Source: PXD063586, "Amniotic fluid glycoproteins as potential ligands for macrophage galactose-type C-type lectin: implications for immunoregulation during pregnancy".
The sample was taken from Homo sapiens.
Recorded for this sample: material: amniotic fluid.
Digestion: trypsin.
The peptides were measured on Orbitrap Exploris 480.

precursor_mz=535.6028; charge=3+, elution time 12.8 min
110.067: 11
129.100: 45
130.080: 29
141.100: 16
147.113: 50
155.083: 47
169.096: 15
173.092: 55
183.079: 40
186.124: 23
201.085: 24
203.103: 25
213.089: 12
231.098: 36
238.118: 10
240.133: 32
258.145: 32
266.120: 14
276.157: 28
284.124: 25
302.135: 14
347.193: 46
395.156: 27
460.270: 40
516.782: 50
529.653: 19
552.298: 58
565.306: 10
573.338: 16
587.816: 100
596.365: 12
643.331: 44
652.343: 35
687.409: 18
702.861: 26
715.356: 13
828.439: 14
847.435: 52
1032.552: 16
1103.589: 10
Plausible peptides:
1. EATEAAK[+57.0215]C[+57.0215]NLLAEK: 0.90
Formula: C66H113N19O25S
Precursor error: -0.6 ppm
Matched intensity: 67%
Cleavages seen: 10 of 13
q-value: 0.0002
Source protein: Alpha-2-HS-glycoprotein (AHSG, P02765)
Protein's organism: Homo sapiens
Precursor neutral mass: 1603.787 Da
Stretches of unproven order: E1-A2, N9-L11
Annotated peaks:
110.067: 11 n/a
129.100: 45 n/a
130.080: 29 n/a
141.100: 16 n/a
147.113: 50 y1
155.083: 47 n/a
169.096: 15 n/a
173.092: 55 a2
183.079: 40 b2-H2O
186.124: 23 n/a
201.085: 24 b2
203.103: 25 int(TE-CO)
213.089: 12 int(TE-H2O)
231.098: 36 int(TE)
238.118: 10 n/a
240.133: 32 n/a
258.145: 32 y2-H2O
266.120: 14 n/a
276.157: 28 y2
284.124: 25 b3-H2O
302.135: 14 b3
347.193: 46 y3
395.156: 27 n/a
460.270: 40 n/a
516.782: 50 y8 2+
529.653: 19 n/a
552.298: 58 y9 2+
565.306: 10 n/a
573.338: 16 n/a
587.816: 100 y10 2+
596.365: 12 n/a
643.331: 44 y11-H2O 2+
652.343: 35 y11 2+
687.409: 18 y6
702.861: 26 y12 2+
715.356: 13 n/a
828.439: 14 n/a
847.435: 52 y7
1032.552: 16 y8
1103.589: 10 y9